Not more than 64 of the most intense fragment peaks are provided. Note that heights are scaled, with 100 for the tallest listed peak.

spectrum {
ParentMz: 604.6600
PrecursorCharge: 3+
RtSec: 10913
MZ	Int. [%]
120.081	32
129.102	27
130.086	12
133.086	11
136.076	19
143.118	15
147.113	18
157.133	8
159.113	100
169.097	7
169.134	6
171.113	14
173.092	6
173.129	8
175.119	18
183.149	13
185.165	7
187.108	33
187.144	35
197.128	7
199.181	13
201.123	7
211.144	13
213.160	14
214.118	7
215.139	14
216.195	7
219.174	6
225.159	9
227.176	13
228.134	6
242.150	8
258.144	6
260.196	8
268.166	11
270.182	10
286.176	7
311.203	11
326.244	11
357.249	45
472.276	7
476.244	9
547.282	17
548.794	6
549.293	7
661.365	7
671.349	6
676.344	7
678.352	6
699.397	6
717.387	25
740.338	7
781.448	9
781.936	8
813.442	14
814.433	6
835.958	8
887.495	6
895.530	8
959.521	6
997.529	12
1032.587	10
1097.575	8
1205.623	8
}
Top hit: SVATLLMHM[Oxidation]LQVDPLK, probability 99%
Molecular formula: C80H138N20O23S2; Error: -5.7 ppm; Bond coverage: 10 of 15; Precursor neutral mass: 1810.958 Da
Ions assigned: y1-H2O = 129.102, y1-NH3 = 130.086, y1 = 147.113, a2 = 159.113, b2-H2O = 169.097, b2 = 187.108, b3 = 258.144, y2 = 260.196, y5^2 = 286.176, y3 = 357.249, b5 = 472.276, y9^2 = 548.794, y9^2+i = 549.293, y6 = 699.397, y14^2 = 813.442, y8 = 959.521, y9-CH4SO = 1032.587

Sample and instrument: Biological source: Homo sapiens. Experimental condition: run type: fraction series; strain: HEK293; material: cells; dose: 250 µg peptide; fraction: 06. Proteins were cut into peptides with trypsin. Fragment ions were generated by HCD.